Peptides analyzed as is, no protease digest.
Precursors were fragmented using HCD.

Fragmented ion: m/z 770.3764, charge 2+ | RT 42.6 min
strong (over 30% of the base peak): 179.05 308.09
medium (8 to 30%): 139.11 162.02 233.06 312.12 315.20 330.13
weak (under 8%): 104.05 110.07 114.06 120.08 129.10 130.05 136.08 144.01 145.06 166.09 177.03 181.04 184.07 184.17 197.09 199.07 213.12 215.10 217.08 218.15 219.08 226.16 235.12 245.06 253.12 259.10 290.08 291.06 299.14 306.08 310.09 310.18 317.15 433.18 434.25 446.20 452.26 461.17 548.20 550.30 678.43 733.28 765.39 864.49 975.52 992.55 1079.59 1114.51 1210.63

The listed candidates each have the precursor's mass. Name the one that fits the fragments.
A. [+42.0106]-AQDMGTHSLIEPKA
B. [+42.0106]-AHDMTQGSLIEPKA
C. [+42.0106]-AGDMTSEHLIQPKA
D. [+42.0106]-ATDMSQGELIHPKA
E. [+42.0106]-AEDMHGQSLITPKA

Choose D, [+42.0106]-ATDMSQGELIHPKA. How many b and y ions match? 3 for A, 3 for B, 3 for C, 14 for D and 3 for E.

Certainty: secure, 99%
Fragment assignments:
  104.05 imm(M)
  110.07 imm(H)
  114.06 b1
  197.09 b2-H2O
  215.10 b2
  218.15 y2
  312.12 b3-H2O
  315.20 y3
  330.13 b3
  433.18 a4
  434.25 y4-H2O
  452.26 y4
  461.17 b4
  548.20 b5
  678.43 y6
  733.28 b7
  864.49 y8
  975.52 y9-NH3
  992.55 y9
  1079.59 y10
  1210.63 y11